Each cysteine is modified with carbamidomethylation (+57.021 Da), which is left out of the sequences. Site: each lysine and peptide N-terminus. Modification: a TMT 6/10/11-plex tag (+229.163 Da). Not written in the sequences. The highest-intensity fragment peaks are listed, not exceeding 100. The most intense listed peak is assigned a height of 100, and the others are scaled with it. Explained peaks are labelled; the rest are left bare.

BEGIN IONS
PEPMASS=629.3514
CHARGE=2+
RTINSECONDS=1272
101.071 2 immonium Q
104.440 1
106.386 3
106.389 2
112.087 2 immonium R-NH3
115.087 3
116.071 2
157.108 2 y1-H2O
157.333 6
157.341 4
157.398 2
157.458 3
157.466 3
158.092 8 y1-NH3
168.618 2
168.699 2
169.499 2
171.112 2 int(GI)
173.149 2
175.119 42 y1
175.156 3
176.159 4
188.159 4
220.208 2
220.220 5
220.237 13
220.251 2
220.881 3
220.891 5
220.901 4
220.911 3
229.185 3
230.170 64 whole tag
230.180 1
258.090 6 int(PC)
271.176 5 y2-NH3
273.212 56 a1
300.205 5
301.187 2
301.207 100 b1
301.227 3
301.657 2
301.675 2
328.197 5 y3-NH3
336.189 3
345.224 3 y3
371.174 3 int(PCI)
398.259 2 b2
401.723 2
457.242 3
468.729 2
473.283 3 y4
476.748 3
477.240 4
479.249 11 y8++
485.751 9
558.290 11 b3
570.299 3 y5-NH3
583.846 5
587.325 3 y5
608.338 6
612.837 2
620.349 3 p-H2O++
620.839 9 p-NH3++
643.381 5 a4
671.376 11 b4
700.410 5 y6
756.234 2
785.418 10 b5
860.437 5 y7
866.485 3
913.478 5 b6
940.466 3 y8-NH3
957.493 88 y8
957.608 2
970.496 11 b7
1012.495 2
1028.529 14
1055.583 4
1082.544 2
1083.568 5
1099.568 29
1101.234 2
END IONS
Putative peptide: APCINQGIR, probability 99%
Formula: C50[13C]4H93N16[15N]O15S | Share of listed intensity explained: 70% | Backbone bonds with an ion: 8 of 8 | Species: Oceanidesulfovibrio marinus | Precursor neutral mass: 1256.688 Da

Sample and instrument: Sampled organism(s): Oceanidesulfovibrio marinus. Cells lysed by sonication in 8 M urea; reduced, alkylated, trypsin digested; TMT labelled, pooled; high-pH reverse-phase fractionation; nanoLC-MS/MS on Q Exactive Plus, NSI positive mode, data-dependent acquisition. Experimental condition: run type: fraction series; strain: CS1; material: cells. Digestion enzyme: trypsin. The fragmentation method was HCD, and the measurements were made on Q Exactive Plus.